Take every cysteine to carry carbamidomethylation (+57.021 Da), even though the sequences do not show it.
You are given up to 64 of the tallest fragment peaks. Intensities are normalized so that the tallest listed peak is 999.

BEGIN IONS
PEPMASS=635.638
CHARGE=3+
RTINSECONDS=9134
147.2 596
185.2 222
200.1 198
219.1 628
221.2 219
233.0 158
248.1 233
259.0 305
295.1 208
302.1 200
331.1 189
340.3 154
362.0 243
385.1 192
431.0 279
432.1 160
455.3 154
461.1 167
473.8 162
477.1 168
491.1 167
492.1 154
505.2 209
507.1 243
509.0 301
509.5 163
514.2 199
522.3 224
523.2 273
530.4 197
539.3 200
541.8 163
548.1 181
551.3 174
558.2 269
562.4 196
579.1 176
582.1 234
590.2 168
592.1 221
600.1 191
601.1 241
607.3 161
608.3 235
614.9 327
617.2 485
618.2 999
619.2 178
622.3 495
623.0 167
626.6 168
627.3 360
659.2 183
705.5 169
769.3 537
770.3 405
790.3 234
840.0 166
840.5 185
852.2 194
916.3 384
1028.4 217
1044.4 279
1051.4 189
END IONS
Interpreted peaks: 147.2 y1+; 248.1 y2+; 509.0 y4+; 622.3 y5+; 769.3 y6+; 385.1 y6++; 916.3 y7+; 1044.4 y8+; 523.2 y8++; 558.2 y9++; 614.9 y10++; 362.0 b3+; 548.1 b4+; 790.3 b6+; 491.1 y4-H2O+; 659.2 b5-H2O+; 219.1 a2+
Top hit: VFDWEIAQM[Oxidation]FLNM[Oxidation]TK, probability 99%
Modifications: oxidation on M9 and oxidation on M13
Molecular formula: C87H129N19O25S2
Monoisotopic mass: 1903.8848 Da
Intensity explained: 34%
Bonds covered: 11 of 14
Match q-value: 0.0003
Species: Mus musculus
Stretches of unproven order: V1-D3, N12-M13

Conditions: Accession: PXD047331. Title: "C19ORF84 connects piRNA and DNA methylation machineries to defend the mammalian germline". The material is from Mus musculus. Enzyme: trypsin. MS2 spectra: HCD, acquired on Orbitrap Fusion Lumos. Expect fragment mass errors of up to 0.5 m/z.